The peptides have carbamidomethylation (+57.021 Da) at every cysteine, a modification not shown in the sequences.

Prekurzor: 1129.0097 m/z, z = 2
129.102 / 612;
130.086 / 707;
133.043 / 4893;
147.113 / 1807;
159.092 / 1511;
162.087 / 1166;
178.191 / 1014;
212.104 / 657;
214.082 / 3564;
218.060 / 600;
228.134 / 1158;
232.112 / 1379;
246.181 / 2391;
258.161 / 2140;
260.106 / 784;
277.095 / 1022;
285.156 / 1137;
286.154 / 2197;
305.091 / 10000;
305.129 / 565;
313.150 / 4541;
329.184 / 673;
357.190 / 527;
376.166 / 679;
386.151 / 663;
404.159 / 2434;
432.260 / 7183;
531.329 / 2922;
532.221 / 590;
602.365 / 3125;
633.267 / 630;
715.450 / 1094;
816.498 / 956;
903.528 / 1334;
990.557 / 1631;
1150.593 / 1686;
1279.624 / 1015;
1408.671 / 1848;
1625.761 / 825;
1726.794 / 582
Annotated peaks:
* 147.11 = y1
* 246.18 = y2
* 432.26 = y3
* 531.33 = y4
* 602.37 = y5
* 715.45 = y6
* 816.50 = y7
* 903.53 = y8
* 990.56 = y9
* 1150.59 = y10
* 1279.62 = y11
* 1408.67 = y12
* 305.09 = b3
* 404.16 = b4
* 532.22 = b5
* 633.27 = b6
* 129.10 = y1-18
* 130.09 = y1-17
* 386.15 = b4-18
* 277.10 = a3
* 376.17 = a4
* 218.06 = GC internal
* 228.13 = VQ internal
* 232.11 = CV-28 internal
* 258.16 = VW-28 internal
* 260.11 = CV internal
* 286.15 = VW internal
* 329.18 = VQT internal
* 357.19 = AVW internal
* 133.04 = imm. C(cam)
* 159.09 = imm. W
Match: SGCVQTSEEECSSTLAVWVK [99%]
Modifications: only the fixed ones | Formula: C93H149N25O36S2 | Calculated mass: 2256.0038 Da | Error: +0.4 ppm | Cleavages seen: 16 of 19 | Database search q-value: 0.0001 | Neutral mass: 2256.005 Da | Residues whose order the peaks leave open: S1-C3, S7-E8

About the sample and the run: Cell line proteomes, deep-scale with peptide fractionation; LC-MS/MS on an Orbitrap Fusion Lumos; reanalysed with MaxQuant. The peptides come from proteins digested with trypsin. Instrument: Orbitrap Fusion Lumos.